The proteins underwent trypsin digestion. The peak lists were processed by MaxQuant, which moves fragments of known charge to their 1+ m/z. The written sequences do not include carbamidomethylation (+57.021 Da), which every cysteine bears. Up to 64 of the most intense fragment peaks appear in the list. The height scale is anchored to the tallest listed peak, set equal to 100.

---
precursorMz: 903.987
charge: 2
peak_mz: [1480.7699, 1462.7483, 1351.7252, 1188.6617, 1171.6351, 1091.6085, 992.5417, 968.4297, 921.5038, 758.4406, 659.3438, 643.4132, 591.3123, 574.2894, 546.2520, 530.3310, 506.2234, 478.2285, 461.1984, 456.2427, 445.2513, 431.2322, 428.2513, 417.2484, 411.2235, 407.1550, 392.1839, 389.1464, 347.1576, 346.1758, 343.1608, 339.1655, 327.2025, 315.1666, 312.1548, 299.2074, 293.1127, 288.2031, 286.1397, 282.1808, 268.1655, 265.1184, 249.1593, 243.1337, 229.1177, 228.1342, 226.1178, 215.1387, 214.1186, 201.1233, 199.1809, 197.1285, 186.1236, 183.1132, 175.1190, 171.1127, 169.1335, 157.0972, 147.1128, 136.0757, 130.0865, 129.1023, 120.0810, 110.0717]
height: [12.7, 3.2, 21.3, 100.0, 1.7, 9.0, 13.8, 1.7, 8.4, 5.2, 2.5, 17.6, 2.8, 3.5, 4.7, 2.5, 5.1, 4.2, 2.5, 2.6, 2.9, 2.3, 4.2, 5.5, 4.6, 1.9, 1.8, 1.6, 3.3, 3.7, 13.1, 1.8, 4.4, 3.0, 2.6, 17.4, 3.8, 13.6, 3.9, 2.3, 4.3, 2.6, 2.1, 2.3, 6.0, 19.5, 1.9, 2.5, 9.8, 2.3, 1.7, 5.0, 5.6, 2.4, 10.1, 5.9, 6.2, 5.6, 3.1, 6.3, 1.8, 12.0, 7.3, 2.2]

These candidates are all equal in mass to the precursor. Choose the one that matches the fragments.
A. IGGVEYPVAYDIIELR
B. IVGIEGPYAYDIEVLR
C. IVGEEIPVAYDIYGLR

Option A.

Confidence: very strong, 99%
Fragment annotation:
129.1023,int. GV-28
136.0757,immonium Y
157.0972,int. GV
169.1335,int. PV-28
171.1127,b(2)
175.1190,y(1)
197.1285,int. PV
201.1233,int. VE-28
214.1186,int. GGV
215.1387,int. IE-28
228.1342,b(3)
229.1177,int. VE
243.1337,int. IE
265.1184,int. EY-28
268.1655,int. PVA
286.1397,int. GVE
288.2031,y(2)
293.1127,int. EY
299.2074,a(4)
327.2025,b(4)
343.1608,int. GGVE
392.1839,int. VEY
417.2484,y(3)
428.2513,a(5)
431.2322,int. YPVA
456.2427,b(5)
530.3310,y(4)
546.2520,int. PVAYD
643.4132,y(5)
659.3438,int. PVAYDI
758.4406,y(6)
921.5038,y(7)
992.5417,y(8)
1091.6085,y(9)
1171.6351,y(10)-17
1188.6617,y(10)
1351.7252,y(11)
1462.7483,y(12)-18
1480.7699,y(12)